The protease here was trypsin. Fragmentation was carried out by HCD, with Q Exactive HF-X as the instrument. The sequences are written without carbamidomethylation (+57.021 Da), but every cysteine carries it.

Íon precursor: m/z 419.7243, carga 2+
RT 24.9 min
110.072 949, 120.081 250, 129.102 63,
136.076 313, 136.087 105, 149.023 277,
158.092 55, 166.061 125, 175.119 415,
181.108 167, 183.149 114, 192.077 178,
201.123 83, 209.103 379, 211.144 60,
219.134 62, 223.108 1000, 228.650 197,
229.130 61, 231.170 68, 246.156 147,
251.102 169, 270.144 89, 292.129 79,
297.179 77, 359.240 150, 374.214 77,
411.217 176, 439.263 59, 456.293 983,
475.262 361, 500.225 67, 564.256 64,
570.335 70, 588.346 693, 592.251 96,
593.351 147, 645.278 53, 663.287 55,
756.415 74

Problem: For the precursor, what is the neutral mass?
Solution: 837.434 Da, calculated as (m/z − 1.00728) × 2.

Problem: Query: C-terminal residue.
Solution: That is arginine (R).

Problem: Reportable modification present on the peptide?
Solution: No.

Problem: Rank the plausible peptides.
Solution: SYLTQAR, 0.99

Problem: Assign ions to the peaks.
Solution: 175.12 (y(1) +R) | 246.16 (y(2) +A) | 374.21 (y(3) +Q) | 475.26 (y(4) +T) | 588.35 (y(5) +L) | 251.10 (b(2) +SY) | 158.09 (y(1)-NH3) | 229.13 (y(2)-NH3) | 570.34 (y(5)-H2O) | 223.11 (a(2)) | 136.08 (Y immonium)
Likely interfering peptide: AHSGFYHPIAR (3+), giving 209.10 (b(2)) | 359.24 (y(3)) | 456.29 (y(4)) | 500.23 (b(5)) | 593.35 (y(5)) | 663.29 (b(6)) | 756.42 (y(6))